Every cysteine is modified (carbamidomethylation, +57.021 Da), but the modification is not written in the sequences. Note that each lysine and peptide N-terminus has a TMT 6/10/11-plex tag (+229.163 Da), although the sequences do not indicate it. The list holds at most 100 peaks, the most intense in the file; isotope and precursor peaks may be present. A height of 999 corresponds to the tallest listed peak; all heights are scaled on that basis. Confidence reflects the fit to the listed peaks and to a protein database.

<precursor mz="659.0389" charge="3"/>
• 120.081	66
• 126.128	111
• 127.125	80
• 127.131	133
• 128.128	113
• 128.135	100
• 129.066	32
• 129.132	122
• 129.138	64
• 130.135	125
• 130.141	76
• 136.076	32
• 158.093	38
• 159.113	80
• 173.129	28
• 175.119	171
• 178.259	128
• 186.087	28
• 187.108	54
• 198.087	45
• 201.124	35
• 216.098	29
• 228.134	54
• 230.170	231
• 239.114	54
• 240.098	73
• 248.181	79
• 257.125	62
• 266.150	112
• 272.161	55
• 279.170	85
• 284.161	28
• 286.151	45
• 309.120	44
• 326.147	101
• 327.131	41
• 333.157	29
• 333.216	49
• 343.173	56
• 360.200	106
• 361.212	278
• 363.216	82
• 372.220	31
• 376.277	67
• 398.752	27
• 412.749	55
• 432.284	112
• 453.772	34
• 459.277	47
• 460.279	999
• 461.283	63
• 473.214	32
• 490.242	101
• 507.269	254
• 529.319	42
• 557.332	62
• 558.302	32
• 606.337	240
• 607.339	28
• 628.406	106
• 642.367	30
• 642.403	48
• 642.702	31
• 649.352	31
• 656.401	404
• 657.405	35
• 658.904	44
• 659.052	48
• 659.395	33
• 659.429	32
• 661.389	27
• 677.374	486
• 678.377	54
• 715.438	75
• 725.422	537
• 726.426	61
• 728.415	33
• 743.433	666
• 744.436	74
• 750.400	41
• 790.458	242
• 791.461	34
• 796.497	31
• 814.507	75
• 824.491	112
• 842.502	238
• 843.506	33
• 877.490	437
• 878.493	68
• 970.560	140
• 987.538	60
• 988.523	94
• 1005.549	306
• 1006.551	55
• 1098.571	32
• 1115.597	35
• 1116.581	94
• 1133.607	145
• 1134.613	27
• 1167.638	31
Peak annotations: y1 +R (175.119) | y3 +GQ (360.200) | y4 +F (507.269) | y5 +V (606.337) | y6 +A (677.374) | y7 +L (790.458) | y8 +S (877.490) | y9 +Q (1005.549) | y10 +Q (1133.607) | b1 +M (361.212) | b2 +V (460.279) | b3 +P (557.332) | b4 +V (656.401) | b5 +S (743.433) | b6 +V (842.502) | b7 +Q (970.560) | y1-NH3 (158.093) | y2-NH3 (286.151) | y3-NH3 (343.173) | y4-NH3 (490.242) | y9-H2O (987.538) | y9-NH3 (988.523) | y10-H2O (1115.597) | y10-NH3 (1116.581) | y10-H2O++ (558.302) | b5-H2O (725.422) | b6-H2O (824.491) | b9-H2O (1167.638) | a1 (333.216) | a2 (432.284) | a4 (628.406) | a5 (715.438) | a6 (814.507) | internal VS-CO (159.113) | internal SL-CO (173.129) | internal GQ (186.087) | internal VS (187.108) | internal QS-H2O (198.087) | internal SL (201.124) | internal QS (216.098) | internal VQ (228.134) | internal QQ (257.125) | internal PVS-H2O (266.150) | internal SLA (272.161) | internal PVS (284.161) | internal FGQ (333.157) | imm. F (120.081) | intact tag (230.170) | reporter (126.128) | reporter (127.125) | reporter (127.131) | reporter (128.128) | reporter (128.135) | reporter (129.132) | reporter (129.138) | reporter (130.135) | reporter (130.141) | b2 iso1 (461.283) | y5 iso1 (607.339) | b4 iso1 (657.405) | y6 iso1 (678.377) | b5-H2O iso1 (726.426) | b5 iso1 (744.436) | y7 iso1 (791.461) | b6 iso1 (843.506) | y8 iso1 (878.493) | y9 iso1 (1006.551) | y10 iso1 (1134.613)
Peptide call: MVPVSVQQSLAVFGQR
How sure: confident
Theoretical neutral mass: 1974.0924 Da | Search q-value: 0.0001 | Neutral mass: 1974.095 Da | Order not fixed by the main ion series: G14-Q15

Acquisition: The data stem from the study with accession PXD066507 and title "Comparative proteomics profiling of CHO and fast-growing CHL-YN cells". The sample material stems from Cricetulus griseus. The digest was prepared with trypsin. The mass spectrometer used was Orbitrap Fusion Lumos, with HCD as the fragmentation method.